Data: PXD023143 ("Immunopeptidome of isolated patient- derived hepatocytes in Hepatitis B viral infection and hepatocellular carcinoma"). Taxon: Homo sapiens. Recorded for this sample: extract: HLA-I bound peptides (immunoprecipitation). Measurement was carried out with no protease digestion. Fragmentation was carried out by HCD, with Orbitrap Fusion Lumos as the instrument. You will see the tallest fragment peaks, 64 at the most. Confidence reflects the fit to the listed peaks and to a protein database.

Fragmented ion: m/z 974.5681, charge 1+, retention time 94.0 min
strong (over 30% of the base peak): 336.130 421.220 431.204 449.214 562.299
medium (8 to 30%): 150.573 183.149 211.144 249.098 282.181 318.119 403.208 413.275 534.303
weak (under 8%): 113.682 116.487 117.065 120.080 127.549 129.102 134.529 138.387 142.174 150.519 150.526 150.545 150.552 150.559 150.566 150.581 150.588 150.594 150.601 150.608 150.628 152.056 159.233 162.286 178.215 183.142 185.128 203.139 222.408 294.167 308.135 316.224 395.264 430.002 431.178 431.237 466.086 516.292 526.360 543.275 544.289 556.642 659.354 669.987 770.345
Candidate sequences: {"(pyro)-QHSIIPLAL": 0.99}
Mods: cyclisation to pyroglutamate on the N-terminus; Formula: C46H75N11O12; Calculated monoisotopic mass: 973.5597 Da; Share of listed intensity explained: 77%; Bonds covered: 6 of 8; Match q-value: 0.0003; Species: Homo sapiens
Assigned peaks: 449.21 = b4, 431.20 = b4-H2O, 421.22 = a4, 336.13 = b3, 562.30 = b5, 413.28 = y4, 249.10 = b2, 534.30 = a5, 211.14 = int. IP, 183.15 = int. IP-CO, 282.18 = int. PLA, 526.36 = y5, 659.35 = b6, 544.29 = b5-H2O, 395.26 = y4-H2O, 203.14 = y2, 316.22 = y3, 308.14 = a3, 185.13 = y2-H2O